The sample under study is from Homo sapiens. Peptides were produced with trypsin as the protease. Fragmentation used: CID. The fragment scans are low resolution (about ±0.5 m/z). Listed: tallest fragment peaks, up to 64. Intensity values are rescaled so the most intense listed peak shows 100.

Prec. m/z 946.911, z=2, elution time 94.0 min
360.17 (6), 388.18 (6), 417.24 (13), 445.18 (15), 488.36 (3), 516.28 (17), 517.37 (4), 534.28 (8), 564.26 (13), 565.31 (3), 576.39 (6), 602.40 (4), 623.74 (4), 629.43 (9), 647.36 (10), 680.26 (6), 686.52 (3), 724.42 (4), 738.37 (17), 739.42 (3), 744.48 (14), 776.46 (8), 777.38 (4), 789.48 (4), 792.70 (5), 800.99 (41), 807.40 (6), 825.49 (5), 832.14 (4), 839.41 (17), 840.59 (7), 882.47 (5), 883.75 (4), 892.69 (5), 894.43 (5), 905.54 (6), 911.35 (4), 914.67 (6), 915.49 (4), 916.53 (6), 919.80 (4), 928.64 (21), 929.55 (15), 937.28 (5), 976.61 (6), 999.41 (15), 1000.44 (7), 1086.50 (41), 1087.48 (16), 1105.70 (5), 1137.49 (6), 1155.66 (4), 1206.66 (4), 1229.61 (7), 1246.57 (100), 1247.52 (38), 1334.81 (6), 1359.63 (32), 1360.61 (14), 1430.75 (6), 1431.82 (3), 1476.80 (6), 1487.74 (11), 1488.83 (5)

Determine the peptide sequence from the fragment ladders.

From precursor m/z 946.911 and charge 2+, the neutral mass comes to 1891.807 Da.

For the y series, read from the C-terminus and start from water plus a proton (19.018):
y ion 360.17: +341.15 = residues not identified by this step
y ion 417.24: +57.07 = G
y ion 564.26: +147.02 = F
y ion 738.37: +174.11 = possibly S + S
y ion 839.41: +101.04 = T
y ion 999.41: +160.00 = C(+57.02)
y ion 1086.50: +87.09 = S
y ion 1246.57: +160.07 = C(+57.02)
y ion 1359.63: +113.06 = L/I
y ion 1430.75: +71.12 = A
y ion 1487.74: +56.99 = G
Interval from the last y ion to the full peptide (MH+): 405.07 = residues not identified by this step

Stepping through the b ions from the N-terminus, beginning from a proton (1.007):
b ion 534.28: +533.27 = residues not identified by this step
b ion 647.36: +113.08 = L/I
b ion 807.40: +160.04 = C(+57.02)
b ion 894.43: +87.03 = S

Result: <405.07>GALC(cam)SC(cam)T<174.11>FG<341.15>, incomplete where a mass is shown. Any L could be I.

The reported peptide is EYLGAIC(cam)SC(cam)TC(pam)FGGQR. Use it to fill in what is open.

405.07 = EYL (calculated 405.190)
174.11 = C(pam) (calculated 174.046)
341.15 = GQR (calculated 341.181)
Calculated mass 1891.802 Da; observed 1891.807 Da.

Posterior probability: 90%
Fragment assignments: 360.17 is y3 | 388.18 is b3-H2O | 417.24 is y4 | 445.18 is b4-H2O | 516.28 is b5-H2O | 517.37 is b5-H2O M+1 | 534.28 is b5 | 564.26 is y5 | 565.31 is y5 M+1 | 623.74 is y10++ | 629.43 is b6-H2O | 647.36 is b6 | 680.26 is y11++ | 738.37 is y6 | 739.42 is y6 M+1 | 744.48 is y13++ | 789.48 is b7-H2O | 800.99 is y14++ | 807.40 is b7 | 839.41 is y7 | 840.59 is y7 M+1 | 882.47 is y15++ | 894.43 is b8 | 999.41 is y8 | 1000.44 is y8 M+1 | 1086.50 is y9 | 1087.48 is y9 M+1 | 1137.49 is b10-H2O | 1246.57 is y10 | 1247.52 is y10 M+1 | 1359.63 is y11 | 1360.61 is y11 M+1 | 1430.75 is y12 | 1431.82 is y12 M+1 | 1487.74 is y13 | 1488.83 is y13 M+1